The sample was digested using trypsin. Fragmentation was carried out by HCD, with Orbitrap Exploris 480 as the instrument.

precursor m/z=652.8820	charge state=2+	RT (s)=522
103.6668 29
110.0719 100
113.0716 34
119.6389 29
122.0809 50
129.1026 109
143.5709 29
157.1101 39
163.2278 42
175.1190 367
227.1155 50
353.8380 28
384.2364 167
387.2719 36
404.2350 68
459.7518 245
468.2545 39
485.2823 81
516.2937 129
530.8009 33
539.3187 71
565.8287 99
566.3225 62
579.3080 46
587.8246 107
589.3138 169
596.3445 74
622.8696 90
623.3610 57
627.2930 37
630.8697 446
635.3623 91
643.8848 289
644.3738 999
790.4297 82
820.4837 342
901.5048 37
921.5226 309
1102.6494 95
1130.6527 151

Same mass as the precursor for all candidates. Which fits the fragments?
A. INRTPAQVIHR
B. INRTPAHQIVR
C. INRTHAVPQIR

It is B, INRTPAHQIVR. Matching the b and y ions to the spectrum gives 9 for A, 13 for B and 9 for C.

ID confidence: almost certain, 99%
Labelled peaks:
y1 175.1190
y3 387.2719
y7 820.4837
y8 921.5226
y9^2+ 539.3187
y10^2+ 596.3445
b3 384.2364
b4 485.2823
b7 790.4297
b8^2+ 459.7518
b9^2+ 516.2937
b10 1130.6527
b10^2+ 565.8287
y1-18 157.1101
y9-17^2+ 530.8009
y10-17^2+ 587.8246
b4-17 468.2545
b6-18 635.3623
a10 1102.6494
precursor-18^2+ 643.8848
precursor-17^2+ 644.3738
immonium H 110.0719